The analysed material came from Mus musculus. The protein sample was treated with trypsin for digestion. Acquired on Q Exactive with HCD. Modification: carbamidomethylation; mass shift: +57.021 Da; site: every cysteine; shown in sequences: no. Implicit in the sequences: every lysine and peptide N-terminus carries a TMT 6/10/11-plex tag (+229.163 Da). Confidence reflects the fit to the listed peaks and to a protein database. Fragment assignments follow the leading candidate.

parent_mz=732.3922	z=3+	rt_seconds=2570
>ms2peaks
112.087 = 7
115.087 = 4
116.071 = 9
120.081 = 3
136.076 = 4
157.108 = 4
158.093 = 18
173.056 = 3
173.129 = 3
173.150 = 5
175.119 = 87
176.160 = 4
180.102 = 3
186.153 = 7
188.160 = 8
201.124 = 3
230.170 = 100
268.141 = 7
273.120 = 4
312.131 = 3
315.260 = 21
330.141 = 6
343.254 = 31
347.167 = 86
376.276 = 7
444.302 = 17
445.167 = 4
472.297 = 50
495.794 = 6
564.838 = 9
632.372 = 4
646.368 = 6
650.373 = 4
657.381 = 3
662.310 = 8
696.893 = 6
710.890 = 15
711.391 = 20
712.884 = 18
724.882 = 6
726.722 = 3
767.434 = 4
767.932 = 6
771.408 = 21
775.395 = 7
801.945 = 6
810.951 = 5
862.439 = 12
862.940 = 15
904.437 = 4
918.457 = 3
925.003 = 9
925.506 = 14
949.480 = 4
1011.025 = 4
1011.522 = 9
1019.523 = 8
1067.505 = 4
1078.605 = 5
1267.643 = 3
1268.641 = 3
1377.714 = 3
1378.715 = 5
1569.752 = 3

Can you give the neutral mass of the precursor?
The calculation (m/z − 1.00728) × 3 returns 2194.155 Da.

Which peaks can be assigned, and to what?
112.09	R-NH3 immonium
136.08	Y immonium
157.11	y1-H2O
158.09	y1-NH3
173.06	internal DG
173.13	internal IS-CO
175.12	y1
201.12	internal IS
230.17	tag ion
273.12	y2-NH3
315.26	a1
330.14	y3-NH3
343.25	b1
347.17	y3
444.30	a2
445.17	y4-NH3
472.30	b2
564.84	b6(2+)
646.37	b7(2+)
650.37	internal KYE
657.38	internal PSN[+0.9840]K
662.31	y6
710.89	b8(2+)
711.39	b8(2+) isotope
712.88	y10(2+)
726.72	p-NH3(3+)
767.43	b9(2+)
767.93	b9(2+) isotope
771.41	b5
775.40	y7
801.95	b10-H2O(2+)
810.95	b10(2+)
862.44	y13(2+)
862.94	y13(2+) isotope
904.44	y8
925.00	b12(2+)
925.51	b12(2+) isotope
949.48	internal PSN[+0.9840]KYE
1011.03	b14(2+)
1011.52	b14(2+) isotope
1067.51	y9

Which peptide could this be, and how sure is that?
LEPSN[+0.9840]KYEISIDGDR (confident)

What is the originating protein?
Titin (Ttn, A2ASS6), residues 9585 to 9599.

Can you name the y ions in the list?
y1, y3, y6, y7, y8, y9, y10 and y13.

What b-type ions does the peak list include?
b1, b2, b5, b6, b7, b8, b9, b10, b12 and b14.